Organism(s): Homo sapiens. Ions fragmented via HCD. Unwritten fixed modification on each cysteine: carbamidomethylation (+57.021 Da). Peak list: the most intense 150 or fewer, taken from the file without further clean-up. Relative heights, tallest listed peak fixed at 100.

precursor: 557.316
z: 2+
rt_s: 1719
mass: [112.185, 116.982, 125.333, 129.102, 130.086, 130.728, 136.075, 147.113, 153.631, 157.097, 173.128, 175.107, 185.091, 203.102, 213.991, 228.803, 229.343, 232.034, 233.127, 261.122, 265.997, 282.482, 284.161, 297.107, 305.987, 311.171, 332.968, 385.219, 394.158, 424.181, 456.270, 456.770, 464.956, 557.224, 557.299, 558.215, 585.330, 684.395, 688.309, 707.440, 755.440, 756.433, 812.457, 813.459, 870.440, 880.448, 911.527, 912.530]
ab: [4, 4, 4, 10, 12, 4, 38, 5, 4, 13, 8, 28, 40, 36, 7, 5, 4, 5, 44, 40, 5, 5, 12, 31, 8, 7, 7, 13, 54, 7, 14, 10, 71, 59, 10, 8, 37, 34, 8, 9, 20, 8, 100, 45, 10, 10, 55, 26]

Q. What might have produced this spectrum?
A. {"TTVGAVTVTHK": 0.99}

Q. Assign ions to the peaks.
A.
ion	m/z
y1	147.113
y3	385.219
y5	585.330
y6	684.395
y7	755.440
y8	812.457
y9	911.527
y9++	456.270
b2	203.102
y1-H2O	129.102
y1-NH3	130.086
b2-H2O	185.091
b3-H2O	284.161
a2	175.107
VG internal	157.097
y9++ M+1	456.770
y8 M+1	813.459
y9 M+1	912.530

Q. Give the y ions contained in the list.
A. y1, y3, y5, y6, y7, y8 and y9.